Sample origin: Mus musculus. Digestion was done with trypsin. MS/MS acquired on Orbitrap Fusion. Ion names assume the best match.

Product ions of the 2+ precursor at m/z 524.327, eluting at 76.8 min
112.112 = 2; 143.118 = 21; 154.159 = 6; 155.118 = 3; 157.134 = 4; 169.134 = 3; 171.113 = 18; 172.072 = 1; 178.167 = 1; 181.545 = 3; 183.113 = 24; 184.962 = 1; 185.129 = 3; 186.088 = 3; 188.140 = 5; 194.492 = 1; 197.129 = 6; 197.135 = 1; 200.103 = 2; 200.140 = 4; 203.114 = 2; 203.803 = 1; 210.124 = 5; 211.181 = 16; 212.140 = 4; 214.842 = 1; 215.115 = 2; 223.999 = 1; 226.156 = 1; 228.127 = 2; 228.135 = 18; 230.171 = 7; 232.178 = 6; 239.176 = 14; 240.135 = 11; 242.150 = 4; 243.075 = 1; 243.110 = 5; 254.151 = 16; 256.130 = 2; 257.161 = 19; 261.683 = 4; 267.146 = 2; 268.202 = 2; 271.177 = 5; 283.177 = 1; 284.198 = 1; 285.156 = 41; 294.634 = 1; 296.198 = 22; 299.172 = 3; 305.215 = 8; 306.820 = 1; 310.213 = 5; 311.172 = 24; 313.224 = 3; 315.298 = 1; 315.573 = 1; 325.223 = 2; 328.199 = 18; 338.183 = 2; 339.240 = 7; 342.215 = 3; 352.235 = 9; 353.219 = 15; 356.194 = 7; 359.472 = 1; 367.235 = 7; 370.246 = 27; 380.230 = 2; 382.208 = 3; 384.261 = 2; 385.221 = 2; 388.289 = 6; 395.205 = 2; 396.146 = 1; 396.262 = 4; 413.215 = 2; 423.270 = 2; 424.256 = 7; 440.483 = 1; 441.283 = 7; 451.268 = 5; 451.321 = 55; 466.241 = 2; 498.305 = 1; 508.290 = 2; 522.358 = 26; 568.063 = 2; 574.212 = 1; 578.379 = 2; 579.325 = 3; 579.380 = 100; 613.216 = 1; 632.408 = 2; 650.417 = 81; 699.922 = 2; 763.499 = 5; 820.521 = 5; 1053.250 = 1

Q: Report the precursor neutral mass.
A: It is 1046.639 Da, since (m/z − 1.00728) × 2 gives that value.

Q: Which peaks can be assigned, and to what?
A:
- y1 +K(tmtpro), 451.321
- y2 +A, 522.358
- y3 +G, 579.380
- y4 +A, 650.417
- y5 +L, 763.499
- y6 +G, 820.521
- b3 +GGL, 228.135
- b4 +G, 285.156
- y4-H2O, 632.408
- b3-H2O, 210.124
- b4-H2O, 267.146
- b5-H2O, 380.230
- b6-H2O, 451.268
- b7-H2O, 508.290
- b8-H2O, 579.325
- a3, 200.140
- a4, 257.161
- int. GL-CO, 143.118
- int. LA-CO, 157.134
- int. GL, 171.113
- int. LA, 185.129
- int. AGA, 200.103
- int. GLA, 242.150
- int. LGL, 284.198
- int. GLAG, 299.172
- tag ion, 305.215

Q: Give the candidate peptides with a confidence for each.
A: GGLGLAGAK(tmtpro)
Confidence: 99%